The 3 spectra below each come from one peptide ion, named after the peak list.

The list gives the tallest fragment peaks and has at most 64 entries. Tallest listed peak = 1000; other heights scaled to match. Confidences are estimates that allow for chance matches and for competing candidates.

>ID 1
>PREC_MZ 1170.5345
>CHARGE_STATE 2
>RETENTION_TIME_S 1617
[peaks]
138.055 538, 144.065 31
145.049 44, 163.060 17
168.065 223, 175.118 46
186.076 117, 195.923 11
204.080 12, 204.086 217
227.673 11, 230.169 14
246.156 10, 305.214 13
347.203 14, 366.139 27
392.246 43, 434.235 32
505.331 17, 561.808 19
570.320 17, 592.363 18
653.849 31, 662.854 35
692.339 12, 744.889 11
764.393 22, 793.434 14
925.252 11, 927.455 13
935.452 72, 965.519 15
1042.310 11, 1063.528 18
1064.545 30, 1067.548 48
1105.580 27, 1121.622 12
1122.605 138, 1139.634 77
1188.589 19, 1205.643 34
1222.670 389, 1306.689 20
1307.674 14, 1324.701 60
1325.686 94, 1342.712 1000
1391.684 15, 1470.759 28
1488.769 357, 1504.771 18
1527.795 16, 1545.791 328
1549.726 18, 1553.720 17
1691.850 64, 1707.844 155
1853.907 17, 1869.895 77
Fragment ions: 175.118 [y1 +R] | 246.156 [y2 +A] | 347.203 [y3 +T] | 434.235 [y4 +S] | 392.246 [b1 +[+304.2071]-S] | 505.331 [b2 +L] | 592.363 [b3 +S] | 793.434 [b5 +NS] | 965.519 [b7 +TA] | 138.055 [HexNAc fragment] | 144.065 [HexNAc fragment] | 168.065 [HexNAc-2H2O] | 186.076 [HexNAc-H2O] | 204.086 [HexNAc] | 366.139 [HexHexNAc] | 570.320 [Y0(2+)] | 744.889 [Y1+Fuc(2+)] | 935.452 [Y4(2+)] | 1139.634 [Y0] | 1342.712 [Y1] | 1488.769 [Y1+Fuc] | 1545.791 [Y2] | 1691.850 [Y2+Fuc] | 1707.844 [Y3] | 1869.895 [Y4] | 305.214 [whole tag]
Plausible peptides:
1. [+304.2071]-SLSN[+1200.4280]STAR, probable
Matched intensity: 73%; Protein match: Serpin H1 (Serpinh1, P19324); Protein's organism: Mus musculus; Precursor neutral mass: 2339.054 Da; Order not fixed by the main ion series: none

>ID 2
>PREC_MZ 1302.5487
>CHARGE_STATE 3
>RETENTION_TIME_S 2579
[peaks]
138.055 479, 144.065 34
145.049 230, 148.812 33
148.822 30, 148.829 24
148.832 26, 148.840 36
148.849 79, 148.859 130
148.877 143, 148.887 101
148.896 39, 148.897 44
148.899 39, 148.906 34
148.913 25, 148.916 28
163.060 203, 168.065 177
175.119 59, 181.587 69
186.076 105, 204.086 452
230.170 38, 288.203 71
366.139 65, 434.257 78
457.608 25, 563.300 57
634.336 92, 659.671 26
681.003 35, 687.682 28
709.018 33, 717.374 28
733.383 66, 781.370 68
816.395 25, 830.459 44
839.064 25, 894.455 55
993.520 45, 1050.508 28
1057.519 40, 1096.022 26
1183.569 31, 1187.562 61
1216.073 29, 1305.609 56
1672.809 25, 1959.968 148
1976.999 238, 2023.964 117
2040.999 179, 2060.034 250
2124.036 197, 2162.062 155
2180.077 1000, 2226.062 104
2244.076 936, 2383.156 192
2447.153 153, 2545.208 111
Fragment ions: 175.119 [y1 +R] | 288.203 [y2 +L] | 733.383 [y6] | 434.257 [b1 +[+304.2071]-E] | 563.300 [b2 +E] | 634.336 [b3 +A] | 781.370 [b4 +M[+15.9949]] | 894.455 [b5 +L] | 1057.519 [b6 +Y] | 717.374 [b4-CH4SO] | 830.459 [b5-CH4SO] | 993.520 [b6-CH4SO] | 138.055 [HexNAc fragment] | 144.065 [HexNAc fragment] | 168.065 [HexNAc-2H2O] | 186.076 [HexNAc-H2O] | 204.086 [HexNAc] | 366.139 [HexHexNAc] | 681.003 [Y0(3+)] | 816.395 [Y2(3+)] | 2040.999 [Y0] | 2244.076 [Y1] | 2447.153 [Y2]
Plausible peptides:
1. [+304.2071]-EEAM[+15.9949]LYHN[+1864.6342]QTSELR, probable
Matched intensity: 44%; Protein match: Endoplasmic reticulum protein SC65 (P3h4, Q8K2B0); Protein's organism: Mus musculus; Precursor neutral mass: 3904.624 Da; Order not fixed by the main ion series: H7-N8, Q9-E12

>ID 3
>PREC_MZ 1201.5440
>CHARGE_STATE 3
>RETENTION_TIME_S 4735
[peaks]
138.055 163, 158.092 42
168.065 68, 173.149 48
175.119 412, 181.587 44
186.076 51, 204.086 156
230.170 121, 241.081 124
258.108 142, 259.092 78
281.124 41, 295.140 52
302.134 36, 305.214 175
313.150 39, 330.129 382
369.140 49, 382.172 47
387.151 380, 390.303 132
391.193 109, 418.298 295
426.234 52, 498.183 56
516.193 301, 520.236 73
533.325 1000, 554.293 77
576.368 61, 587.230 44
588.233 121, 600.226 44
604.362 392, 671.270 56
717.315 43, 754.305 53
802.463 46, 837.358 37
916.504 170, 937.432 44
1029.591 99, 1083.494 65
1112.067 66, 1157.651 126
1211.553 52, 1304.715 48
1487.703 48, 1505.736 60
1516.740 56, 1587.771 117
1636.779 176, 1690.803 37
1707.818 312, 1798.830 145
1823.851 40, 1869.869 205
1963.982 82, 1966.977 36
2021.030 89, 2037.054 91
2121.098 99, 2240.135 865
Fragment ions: 175.119 [y1 +R] | 391.193 [y3 +TD] | 520.236 [y4 +E] | 418.298 [b1 +[+304.2071]-L] | 533.325 [b2 +D] | 604.362 [b3 +A] | 802.463 [b5 +PT] | 916.504 [b6 +N] | 1029.591 [b7 +L] | 1157.651 [b8 +Q] | 1304.715 [b9 +F] | 158.092 [y1-NH3] | 1487.703 [y13-NH3] | 390.303 [a1] | 576.368 [a3] | 138.055 [HexNAc fragment] | 168.065 [HexNAc-2H2O] | 186.076 [HexNAc-H2O] | 204.086 [HexNAc] | 2037.054 [Y0] | 2240.135 [Y1] | 295.140 [internal PTN-H2O] | 313.150 [internal PTN] | 426.234 [internal PTNL] | 554.293 [internal PTNLQ] | 305.214 [whole tag]
Plausible peptides:
1. [+304.2071]-LDAPTNLQFVNETDR with an N-glycan of about 1566 Da, composition not settled, probable
Precursor neutral mass: 3601.610 Da

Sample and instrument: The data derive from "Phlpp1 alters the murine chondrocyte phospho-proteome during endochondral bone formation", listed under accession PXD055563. Sample from Mus musculus. Proteins were subjected to digestion with trypsin. These spectra were measured on Orbitrap Fusion Lumos.